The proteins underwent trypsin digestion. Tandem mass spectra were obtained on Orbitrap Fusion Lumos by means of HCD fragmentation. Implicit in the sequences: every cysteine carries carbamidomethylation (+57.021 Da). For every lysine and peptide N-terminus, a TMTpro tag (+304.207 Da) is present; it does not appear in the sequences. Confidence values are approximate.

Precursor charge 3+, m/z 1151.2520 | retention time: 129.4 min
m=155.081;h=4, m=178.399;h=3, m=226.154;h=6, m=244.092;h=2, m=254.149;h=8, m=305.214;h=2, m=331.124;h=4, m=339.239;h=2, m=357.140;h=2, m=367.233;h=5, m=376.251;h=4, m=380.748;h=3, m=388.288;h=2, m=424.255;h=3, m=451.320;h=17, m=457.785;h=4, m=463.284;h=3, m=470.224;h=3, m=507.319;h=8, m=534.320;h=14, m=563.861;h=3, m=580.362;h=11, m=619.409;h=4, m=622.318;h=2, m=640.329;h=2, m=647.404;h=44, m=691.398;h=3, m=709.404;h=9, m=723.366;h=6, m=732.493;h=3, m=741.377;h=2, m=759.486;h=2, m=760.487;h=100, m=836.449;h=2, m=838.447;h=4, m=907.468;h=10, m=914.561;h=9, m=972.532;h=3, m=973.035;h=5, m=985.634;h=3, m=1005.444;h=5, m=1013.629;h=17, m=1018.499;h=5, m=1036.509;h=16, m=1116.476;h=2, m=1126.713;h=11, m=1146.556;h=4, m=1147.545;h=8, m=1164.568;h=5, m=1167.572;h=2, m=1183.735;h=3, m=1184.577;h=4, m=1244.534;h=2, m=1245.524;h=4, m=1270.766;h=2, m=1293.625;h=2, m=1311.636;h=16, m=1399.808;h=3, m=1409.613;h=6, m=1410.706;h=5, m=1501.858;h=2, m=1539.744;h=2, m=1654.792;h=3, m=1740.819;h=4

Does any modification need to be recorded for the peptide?
Yep: phosphorylation on S22.

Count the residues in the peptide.
It contains 26 residues.

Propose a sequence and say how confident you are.
ASAILPGVLGSETLSNEVFQES[Phospho]EEEK
Match confidence: 0.99
Alternatives: none found

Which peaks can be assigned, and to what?
y1 451.320
y2 580.362
y3 709.404
y4 838.447
y5 1005.444
y8 1409.613
b1 376.251
b2 463.284
b3 534.320
b4 647.404
b5 760.487
b7 914.561
b8 1013.629
b9 1126.713
b10 1183.735
b11 1270.766
b12 1399.808
y3-H2O 691.398
y5-H3PO4 907.468
y6-H3PO4 1036.509
y6-H2O 1116.476
y7-H3PO4 1164.568
y7-H2O 1244.534
y7-NH3 1245.524
y8-H3PO4 1311.636
y9-H3PO4 1410.706
y10-H3PO4 1539.744
y12-H3PO4 1740.819
a4 619.409
a5 732.493
a8 985.634
int. PG 155.081
int. NE 244.092
int. PGV 254.149
int. SNE 331.124
int. LPGV 367.233
int. PGVLG 424.255
whole tag 305.214

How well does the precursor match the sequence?
Theory gives m/z 1151.2508; the error is then +1.1 ppm.

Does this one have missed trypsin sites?
It has none.